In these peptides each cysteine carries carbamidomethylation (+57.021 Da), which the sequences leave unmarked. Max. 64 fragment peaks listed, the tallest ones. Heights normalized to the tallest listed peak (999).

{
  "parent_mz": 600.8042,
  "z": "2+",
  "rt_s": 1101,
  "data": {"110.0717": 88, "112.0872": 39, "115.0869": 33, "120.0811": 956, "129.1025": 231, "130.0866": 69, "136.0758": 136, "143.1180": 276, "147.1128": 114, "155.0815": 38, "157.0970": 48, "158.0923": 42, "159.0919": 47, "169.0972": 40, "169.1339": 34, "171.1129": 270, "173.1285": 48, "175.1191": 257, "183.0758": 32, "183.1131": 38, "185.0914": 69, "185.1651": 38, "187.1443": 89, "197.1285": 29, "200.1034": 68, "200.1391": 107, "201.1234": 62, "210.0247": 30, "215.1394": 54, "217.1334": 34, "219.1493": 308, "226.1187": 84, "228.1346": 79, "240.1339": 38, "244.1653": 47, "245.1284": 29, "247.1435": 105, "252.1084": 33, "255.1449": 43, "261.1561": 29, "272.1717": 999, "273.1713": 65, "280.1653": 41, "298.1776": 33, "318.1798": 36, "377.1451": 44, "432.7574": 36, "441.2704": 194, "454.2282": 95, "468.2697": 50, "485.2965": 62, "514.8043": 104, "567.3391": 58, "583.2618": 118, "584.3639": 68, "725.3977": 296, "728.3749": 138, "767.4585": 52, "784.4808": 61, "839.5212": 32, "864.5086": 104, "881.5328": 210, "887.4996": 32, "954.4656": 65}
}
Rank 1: VFNDPQLDPR
Confidence in the match: 0.90
Mods: none | Intensity explained: 46% | Bonds covered: 4 of 9 | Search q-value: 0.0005 | Observed mass: 1199.594 Da | Order not fixed by the main ion series: V1-F2, N3-D4, P5-D8
Peak annotations: Imm-R-17 = 112.0872 | Imm-F = 120.0811 | y1-17 = 158.0923 | y1 = 175.1191 | a2 = 219.1493 | internal-PQ = 226.1187 | b2 = 247.1435 | y2-17 = 255.1449 | y2 = 272.1717 | internal-FND = 377.1451 | internal-DPQL = 454.2282 | y6 = 725.3977 | y8 = 954.4656

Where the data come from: The digesting enzyme was trypsin. MS/MS acquired on Q Exactive.